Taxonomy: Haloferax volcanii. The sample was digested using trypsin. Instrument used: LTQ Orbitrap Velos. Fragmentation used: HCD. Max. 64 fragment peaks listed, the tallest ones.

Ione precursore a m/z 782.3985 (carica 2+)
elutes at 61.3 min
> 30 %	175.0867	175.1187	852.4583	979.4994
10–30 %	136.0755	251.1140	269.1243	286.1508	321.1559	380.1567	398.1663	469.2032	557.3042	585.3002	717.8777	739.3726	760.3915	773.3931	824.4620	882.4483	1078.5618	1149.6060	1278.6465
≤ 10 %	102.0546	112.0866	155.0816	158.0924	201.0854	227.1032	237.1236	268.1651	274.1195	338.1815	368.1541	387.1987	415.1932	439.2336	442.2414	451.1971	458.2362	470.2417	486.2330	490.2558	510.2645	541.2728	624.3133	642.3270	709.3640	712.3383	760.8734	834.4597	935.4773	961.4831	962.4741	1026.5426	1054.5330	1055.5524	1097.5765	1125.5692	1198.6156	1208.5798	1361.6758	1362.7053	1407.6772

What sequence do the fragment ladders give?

In neutral form, the 2+ precursor at m/z 782.3985 has a mass of 1562.782 Da.

y ladder, starting at 19.018 for water plus a proton, read from the C-terminus:
y1 175.1187: +156.1009 = R
y2 338.1815: +163.0628 = Y
y3 439.2336: +101.0521 = T
y4 510.2645: +71.0309 = A
y? 712.3383: +202.0738 = perhaps A + M, or C + V, or D + S (order unknown)
y? 882.4483: +170.1100 = perhaps A + V, or G + L/I (order unknown)
y? 979.4994: +97.0511 = P
y? 1078.5618: +99.0624 = V
y? 1149.6060: +71.0442 = A
y? 1278.6465: +129.0405 = E
Beyond the last y ion, up to the whole peptide (MH+): 285.14 = perhaps E + R, or V + W (order unknown)

Reading the b ions from the N-terminus, with a proton (1.007) as the start:
b2 286.1508: +285.1435 = perhaps E + R, or V + W (order unknown)
b3 415.1932: +129.0424 = E
b4 486.2330: +71.0398 = A
b5 585.3002: +99.0672 = V
b7 739.3726: +154.0724 = perhaps G + P (order unknown)
b8 852.4583: +113.0857 = L/I
b? 1054.5330: +202.0747 = perhaps A + M, or C + V, or D + S (order unknown)
b? 1125.5692: +71.0362 = A
What is left from the last b ion to MH+ less water: 420.21 = a stretch of undetermined residues

b 739.3726 plus y 882.4483 differs from the neutral mass plus two protons by 57.02 = G

Together the steps give <gap 285.1435>EAVPGL<gap 202.0747>ATYR, with each open stretch written as its mass. Mass does not tell L from I, so L stands for either.

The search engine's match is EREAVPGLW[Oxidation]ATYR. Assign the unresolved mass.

ER accounts for the 285.1435 gap (calc. 285.144).
W[Oxidation] accounts for the 202.0747 gap (calc. 202.074).
Total: 1562.784 Da calculated, 1562.782 Da from the precursor.

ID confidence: 0.90
Marked peaks:
y_1	175.12
y_2	338.18
y_3	439.23
y_4	510.26
y_5	712.34
y_7	882.45
y_8	979.50
y_8^2	490.26
y_9	1078.56
y_10	1149.61
y_11	1278.65
y_12^2	717.88
b_2	286.15
b_3	415.19
b_4	486.23
b_5	585.30
b_7	739.37
b_8	852.46
b_9	1054.53
b_10	1125.57
y_1-17	158.09
y_2-17	321.16
y_8-18	961.48
y_8-17	962.47
y_12-17^2	709.36
b_2-17	269.12
b_3-17	398.17
b_4-17	469.20
a_1	102.05
a_3	387.20
a_4	458.24
a_5	557.30
a_8	824.46
a_9	1026.54
a_10	1097.58
parent-18^2	773.39
int(PG)	155.08
int(EA)	201.09
int(AVP)	268.17
int(W[Oxidation]A)	274.12
int(PGLW[Oxidation])	470.24
int(PGLW[Oxidation]A)	541.27
int(PGLW[Oxidation]AT)	642.33
immonium R-17	112.09
immonium Y	136.08